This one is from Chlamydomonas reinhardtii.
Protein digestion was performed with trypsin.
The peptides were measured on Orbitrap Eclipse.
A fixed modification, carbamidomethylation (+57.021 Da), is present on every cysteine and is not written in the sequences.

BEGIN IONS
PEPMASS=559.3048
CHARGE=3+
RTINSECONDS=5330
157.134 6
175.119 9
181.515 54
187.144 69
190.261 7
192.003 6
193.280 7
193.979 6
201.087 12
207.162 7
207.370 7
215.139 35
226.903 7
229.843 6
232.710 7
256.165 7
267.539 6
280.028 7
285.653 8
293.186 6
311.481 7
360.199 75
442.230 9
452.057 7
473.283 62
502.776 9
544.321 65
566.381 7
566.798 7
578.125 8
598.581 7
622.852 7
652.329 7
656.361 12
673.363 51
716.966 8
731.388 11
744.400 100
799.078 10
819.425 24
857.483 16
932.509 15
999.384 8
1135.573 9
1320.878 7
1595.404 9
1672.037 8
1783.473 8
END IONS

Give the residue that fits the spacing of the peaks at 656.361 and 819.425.
Delta = 163.064; match: tyrosine (Y) (residue mass 163.063).

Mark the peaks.
175.119,y1
187.144,a2
201.087,int. AE
215.139,b2
256.165,int. IAA
360.199,y3
473.283,y4
544.321,y5
656.361,b7
673.363,y6
731.388,y14 2+
744.400,y7
819.425,b8
857.483,y8
932.509,b9
1135.573,y10

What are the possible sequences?
* TLIAAADYIAEALGQR (99%)

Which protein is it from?
Dynein gamma chain, flagellar outer arm (ODA2, Q39575), residues 3853 to 3868 (shared; other genes: 1).

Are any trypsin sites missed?
It has none.